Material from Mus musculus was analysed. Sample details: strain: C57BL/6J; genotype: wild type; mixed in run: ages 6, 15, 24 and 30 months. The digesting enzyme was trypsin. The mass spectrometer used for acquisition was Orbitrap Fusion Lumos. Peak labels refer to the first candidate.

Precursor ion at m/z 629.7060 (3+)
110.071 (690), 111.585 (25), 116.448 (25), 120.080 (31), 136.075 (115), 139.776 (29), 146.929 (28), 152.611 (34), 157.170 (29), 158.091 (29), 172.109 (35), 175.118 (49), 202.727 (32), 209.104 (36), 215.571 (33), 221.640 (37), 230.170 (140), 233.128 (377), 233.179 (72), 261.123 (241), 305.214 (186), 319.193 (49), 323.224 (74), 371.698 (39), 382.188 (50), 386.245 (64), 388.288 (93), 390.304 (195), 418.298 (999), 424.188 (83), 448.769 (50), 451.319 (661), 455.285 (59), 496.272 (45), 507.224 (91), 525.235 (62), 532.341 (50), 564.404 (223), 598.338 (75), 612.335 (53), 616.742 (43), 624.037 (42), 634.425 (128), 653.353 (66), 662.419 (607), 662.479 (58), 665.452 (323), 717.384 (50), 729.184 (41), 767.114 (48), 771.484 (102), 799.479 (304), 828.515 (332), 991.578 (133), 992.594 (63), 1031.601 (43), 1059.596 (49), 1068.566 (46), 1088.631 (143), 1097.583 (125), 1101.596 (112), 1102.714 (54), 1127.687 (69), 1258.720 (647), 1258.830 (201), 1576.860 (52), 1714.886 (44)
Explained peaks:
418.30 → b1
110.07 → immonium H
451.32 → y1
662.42 → b3
233.13 → internal-PY-28
828.52 → y4
665.45 → y3
799.48 → b4
261.12 → internal-PY
564.40 → y2
390.30 → a1
305.21 → cleaved tag
1088.63 → y6
991.58 → y5
634.43 → a3
136.08 → immonium Y
771.48 → a4
424.19 → internal-PYY
653.35 → b8-18^2
525.24 → internal-PYYT
382.19 → internal-PFH
448.77 → b5^2
1059.60 → b6
1031.60 → a6
120.08 → immonium F
Proposed peptide: (+304.21)-IPFHPYYTIK(+304.21)
Probability correct: 0.99
Theoretical neutral mass: 1886.0951 Da | Cleavages seen: 8 of 9 | Precursor neutral mass: 1886.096 Da | Order not fixed by the main ion series: P2-F3